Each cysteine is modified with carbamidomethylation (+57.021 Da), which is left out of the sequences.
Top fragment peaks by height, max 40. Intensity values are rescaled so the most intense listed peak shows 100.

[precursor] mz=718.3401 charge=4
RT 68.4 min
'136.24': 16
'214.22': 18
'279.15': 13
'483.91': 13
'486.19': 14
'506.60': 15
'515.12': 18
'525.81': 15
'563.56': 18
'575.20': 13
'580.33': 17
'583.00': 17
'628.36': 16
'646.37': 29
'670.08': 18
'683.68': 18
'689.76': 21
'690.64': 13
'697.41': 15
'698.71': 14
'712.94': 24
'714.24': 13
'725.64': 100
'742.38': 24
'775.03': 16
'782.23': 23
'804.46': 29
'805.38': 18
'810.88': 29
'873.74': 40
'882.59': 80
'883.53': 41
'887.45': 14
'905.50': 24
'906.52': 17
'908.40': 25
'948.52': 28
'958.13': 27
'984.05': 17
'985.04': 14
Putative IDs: {"DRVDQALNHVDDAIGSGMATSANLEDR": "90%"}
Bond coverage: 7 of 26
Measured neutral mass: 2869.331 Da
Order not shown by the fragments: D1-D4, Q5-A13, S16-G17, M18-A19, T20-A22, N23-R27
Peak identities: 486.19 b4 | 583.00 y11(2+) or b17-H2O(3+) | 628.36 y5-H2O | 646.37 y5 | 689.76 b12(2+) or b20(3+) | 714.24 prec-H2O(4+) | 725.64 b13(2+) | 782.23 b14(2+) | 804.46 y7 or y16(2+) | 810.88 b15(2+) | 873.74 b17-H2O(2+) | 882.59 b17(2+) | 887.45 y8-H2O | 905.50 y8 | 906.52 y8 13C

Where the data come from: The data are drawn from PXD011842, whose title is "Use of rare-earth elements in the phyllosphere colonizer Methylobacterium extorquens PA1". Sample source (organism): Methylorubrum extorquens PA1. Experimental condition: strain: PA1; material: bacterial cells. Digestion protease: trypsin. How were the spectra acquired? On Orbitrap Fusion, using HCD. Expect fragment mass errors of up to 0.5 m/z.